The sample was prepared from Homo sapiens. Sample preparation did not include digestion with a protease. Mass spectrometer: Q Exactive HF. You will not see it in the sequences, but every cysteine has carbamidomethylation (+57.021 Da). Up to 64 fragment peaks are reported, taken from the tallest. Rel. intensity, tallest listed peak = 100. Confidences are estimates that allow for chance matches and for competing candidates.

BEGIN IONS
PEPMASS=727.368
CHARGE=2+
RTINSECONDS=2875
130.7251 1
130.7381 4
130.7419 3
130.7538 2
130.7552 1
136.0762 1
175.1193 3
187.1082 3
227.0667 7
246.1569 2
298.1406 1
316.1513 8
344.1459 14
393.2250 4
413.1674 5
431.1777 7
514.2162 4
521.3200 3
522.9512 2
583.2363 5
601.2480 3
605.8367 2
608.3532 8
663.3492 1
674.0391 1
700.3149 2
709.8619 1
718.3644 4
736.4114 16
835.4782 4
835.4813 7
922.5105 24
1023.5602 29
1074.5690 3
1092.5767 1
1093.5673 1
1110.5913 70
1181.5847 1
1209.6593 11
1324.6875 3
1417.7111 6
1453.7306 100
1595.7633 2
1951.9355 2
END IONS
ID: [Acetyl]-SDVSTSVQSKFAR (high)
Mods: acetylation on the N-terminus; Elemental formula: C61H100N18O23; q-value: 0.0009; From protein: LINE-1 type transposase domain-containing protein 1 (L1TD1, Q5T7N2); Residues: 2-14; Taxon: Homo sapiens; Neutral mass: 1452.721 Da; Stretches of unproven order: none
Interpreted peaks: 175.1193 = y1 | 246.1569 = y2 | 393.2250 = y3 | 521.3200 = y4 | 608.3532 = y5 | 736.4114 = y6 | 835.4782 = y7 | 922.5105 = y8 | 1023.5602 = y9 | 1110.5913 = y10 | 1209.6593 = y11 | 1324.6875 = y12 | 344.1459 = b3 | 431.1777 = b4 | 1092.5767 = y10-18 | 1093.5673 = y10-17 | 227.0667 = b2-18 | 413.1674 = b4-18 | 514.2162 = b5-18 | 601.2480 = b6-18 | 700.3149 = b7-18 | 316.1513 = a3 | 718.3644 = precursor-18(2+) | 1453.7306 = precursor | 187.1082 = int(VS)